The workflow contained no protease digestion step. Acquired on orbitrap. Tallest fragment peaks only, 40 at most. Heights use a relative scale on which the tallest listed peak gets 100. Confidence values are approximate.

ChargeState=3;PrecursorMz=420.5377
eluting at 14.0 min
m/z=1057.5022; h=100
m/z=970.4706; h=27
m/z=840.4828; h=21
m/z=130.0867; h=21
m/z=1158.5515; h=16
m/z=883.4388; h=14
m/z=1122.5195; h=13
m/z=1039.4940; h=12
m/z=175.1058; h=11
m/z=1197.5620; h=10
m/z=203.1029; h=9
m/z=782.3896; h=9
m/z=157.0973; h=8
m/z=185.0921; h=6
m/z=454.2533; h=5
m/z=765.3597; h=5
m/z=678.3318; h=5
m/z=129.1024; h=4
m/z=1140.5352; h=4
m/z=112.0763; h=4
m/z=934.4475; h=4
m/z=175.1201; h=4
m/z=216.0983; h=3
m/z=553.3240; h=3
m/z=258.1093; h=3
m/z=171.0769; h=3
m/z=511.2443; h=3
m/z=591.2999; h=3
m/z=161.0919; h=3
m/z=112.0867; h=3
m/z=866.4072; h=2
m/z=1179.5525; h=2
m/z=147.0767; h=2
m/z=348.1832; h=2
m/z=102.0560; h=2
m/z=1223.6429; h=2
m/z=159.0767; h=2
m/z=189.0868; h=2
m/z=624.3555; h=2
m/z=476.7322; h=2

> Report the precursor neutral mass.
With 1.00728 as the proton mass, (m/z − 1.00728) × 3 = 1258.591 Da.

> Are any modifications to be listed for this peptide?
No, nothing to report.

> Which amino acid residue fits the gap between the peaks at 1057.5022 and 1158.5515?
For a gap of 101.0493, the match is threonine (T), with residue mass 101.0477.

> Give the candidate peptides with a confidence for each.
TTSSTSSGGYRR
Reliability: near certain, 99%

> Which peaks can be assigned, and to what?
Imm-R-NH3 (112.09), internal TS-CO (161.09), internal TS-H2O (171.08), a2 (175.11), y1 (175.12), b2-H2O (185.09), internal TS (189.09), b2 (203.10), y6²⁺ (348.18), y9-H2O²⁺ (476.73), y5-NH3 (591.30), y6-NH3 (678.33), y7-NH3 (765.36), y7 (782.39), y8-NH3 (866.41), y8 (883.44), y9 (970.47), y10-H2O (1039.49), y10 (1057.50), y11-H2O (1140.54), y11 (1158.55)
Probably co-isolated: SGAAVAAHR [z=2] - b3 (216.10), y4 (454.25), y5 (553.32), y6 (624.36)